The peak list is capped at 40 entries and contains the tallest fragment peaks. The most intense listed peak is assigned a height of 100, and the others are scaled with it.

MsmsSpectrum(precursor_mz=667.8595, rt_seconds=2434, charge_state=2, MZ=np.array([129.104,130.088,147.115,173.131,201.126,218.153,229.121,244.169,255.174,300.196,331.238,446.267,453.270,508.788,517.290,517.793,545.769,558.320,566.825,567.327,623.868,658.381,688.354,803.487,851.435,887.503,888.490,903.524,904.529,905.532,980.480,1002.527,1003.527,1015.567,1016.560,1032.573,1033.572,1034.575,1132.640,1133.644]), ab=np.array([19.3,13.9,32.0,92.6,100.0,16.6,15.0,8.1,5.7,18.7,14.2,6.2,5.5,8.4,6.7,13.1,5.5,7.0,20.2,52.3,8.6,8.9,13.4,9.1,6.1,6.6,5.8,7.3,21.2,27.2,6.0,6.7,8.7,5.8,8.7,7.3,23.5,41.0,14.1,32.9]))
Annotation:
688.354,y6
851.435,y7
980.480,y8
545.769,y9-H2O++
Likeliest peptide: LLQEYPDTISR, probable
Calculated mass: 1333.6878 Da
Precursor mass error: +12.5 ppm
Backbone bonds with an ion: 3 of 10
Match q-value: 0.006
Source protein: Arginine--tRNA ligase (argS, A0AAW8RDA5)
Protein positions: 487-497
Order taken from the database: L1-Q3, P6-R11

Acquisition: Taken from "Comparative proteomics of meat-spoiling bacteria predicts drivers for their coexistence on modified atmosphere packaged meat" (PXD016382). Experimental condition: material: bacterial cells; medium: meat simulation medium; time: exponential growth phase. The digesting enzyme was trypsin. Peptides were fragmented with HCD and the spectra were recorded on Q Exactive HF-X.